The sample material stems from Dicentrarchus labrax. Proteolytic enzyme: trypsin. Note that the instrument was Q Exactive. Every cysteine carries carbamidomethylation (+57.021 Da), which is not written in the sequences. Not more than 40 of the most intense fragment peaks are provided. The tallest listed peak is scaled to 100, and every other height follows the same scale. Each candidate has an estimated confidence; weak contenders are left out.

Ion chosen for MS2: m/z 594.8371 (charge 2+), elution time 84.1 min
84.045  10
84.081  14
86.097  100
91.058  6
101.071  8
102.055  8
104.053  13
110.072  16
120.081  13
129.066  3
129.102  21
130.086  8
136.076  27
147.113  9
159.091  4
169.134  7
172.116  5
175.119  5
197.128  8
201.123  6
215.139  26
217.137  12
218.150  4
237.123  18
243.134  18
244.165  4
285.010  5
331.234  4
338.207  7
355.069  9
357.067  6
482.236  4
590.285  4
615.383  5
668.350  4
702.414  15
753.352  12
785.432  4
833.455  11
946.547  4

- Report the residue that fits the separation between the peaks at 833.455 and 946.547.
  The distance between the peaks is 113.092, which fits the residue mass of leucine or isoleucine (L/I), 113.084.

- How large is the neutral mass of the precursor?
  1187.660 Da, calculated as (m/z − 1.00728) × 2.

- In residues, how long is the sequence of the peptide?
  It has 11 residues.

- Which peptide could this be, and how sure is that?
  ELLMSGVQLAK, 99%

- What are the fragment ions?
  86.097 imm. L/I; 215.139 a2; 129.102 y1-H2O; 243.134 b2; 702.414 y7; 84.081 imm. K-NH3; 104.053 imm. M; 833.455 y8; 84.045 imm. E-H2O; 147.113 y1; 102.055 a1; 130.086 y1-NH3; 101.071 imm. Q; 338.207 b3-H2O; 201.123 y2-NH3; 615.383 y6; 331.234 y3; 946.547 y9; 218.150 y2

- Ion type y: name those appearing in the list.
  y1, y2, y3, y6, y7, y8 and y9.

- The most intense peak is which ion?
  The ion at m/z 86.097 is imm. L/I, corresponding to the immonium ion of leucine or isoleucine.